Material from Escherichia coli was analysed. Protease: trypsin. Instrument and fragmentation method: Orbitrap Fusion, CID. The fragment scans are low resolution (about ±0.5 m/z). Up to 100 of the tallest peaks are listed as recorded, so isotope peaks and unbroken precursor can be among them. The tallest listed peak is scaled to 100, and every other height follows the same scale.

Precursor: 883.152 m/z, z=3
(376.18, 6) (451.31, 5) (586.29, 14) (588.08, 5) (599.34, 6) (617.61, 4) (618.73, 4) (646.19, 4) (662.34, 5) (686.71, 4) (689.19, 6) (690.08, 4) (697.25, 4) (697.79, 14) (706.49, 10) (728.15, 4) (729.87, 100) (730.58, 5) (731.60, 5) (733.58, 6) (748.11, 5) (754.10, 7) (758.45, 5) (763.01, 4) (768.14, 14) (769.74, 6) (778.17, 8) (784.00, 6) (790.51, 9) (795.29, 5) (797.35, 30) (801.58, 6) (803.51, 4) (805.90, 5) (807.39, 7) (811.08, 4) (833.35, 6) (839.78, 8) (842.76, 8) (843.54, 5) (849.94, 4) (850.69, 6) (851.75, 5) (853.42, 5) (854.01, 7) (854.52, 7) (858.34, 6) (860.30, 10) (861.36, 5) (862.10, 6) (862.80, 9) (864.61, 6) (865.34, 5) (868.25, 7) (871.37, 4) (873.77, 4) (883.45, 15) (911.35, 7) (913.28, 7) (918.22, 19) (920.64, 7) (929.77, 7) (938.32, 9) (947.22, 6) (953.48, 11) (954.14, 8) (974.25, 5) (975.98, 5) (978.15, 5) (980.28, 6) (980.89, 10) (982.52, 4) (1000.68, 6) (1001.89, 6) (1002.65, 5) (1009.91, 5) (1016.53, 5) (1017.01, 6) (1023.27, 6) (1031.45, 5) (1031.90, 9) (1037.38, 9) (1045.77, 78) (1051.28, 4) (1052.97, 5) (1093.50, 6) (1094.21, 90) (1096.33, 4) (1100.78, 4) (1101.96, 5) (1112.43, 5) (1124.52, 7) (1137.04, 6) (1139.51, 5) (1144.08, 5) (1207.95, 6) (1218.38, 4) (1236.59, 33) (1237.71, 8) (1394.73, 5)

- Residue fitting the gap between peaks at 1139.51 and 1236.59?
  It works out to 97.08, which fits proline (P) (residue mass 97.05).

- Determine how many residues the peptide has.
  20 amino acid residues.

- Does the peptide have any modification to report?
  Yes: a TMT 6/10/11-plex tag on K11 and a TMT 6/10/11-plex tag on K20.

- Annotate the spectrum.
  376.18  y1
586.29  y3
790.51  y5
953.48  y6
1139.51  y8
1236.59  y9
797.35  y10^2+
918.22  y12^2+
1045.77  y15^2+
1094.21  y16^2+
729.87  y16^3+
768.14  y17^3+
706.49  b11^2+
1031.90  b17^2+
1037.38  b10-17 or y15-17^2+
1237.71  y9 13C

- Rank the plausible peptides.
  MTNNPPSAQIK[TMT6plex]PGEYGFPLK[TMT6plex]
Confidence in the match: firm

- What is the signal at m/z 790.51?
  The signal at m/z 790.51 is annotated y5: the last 5 residues (GFPLK), charge 1+.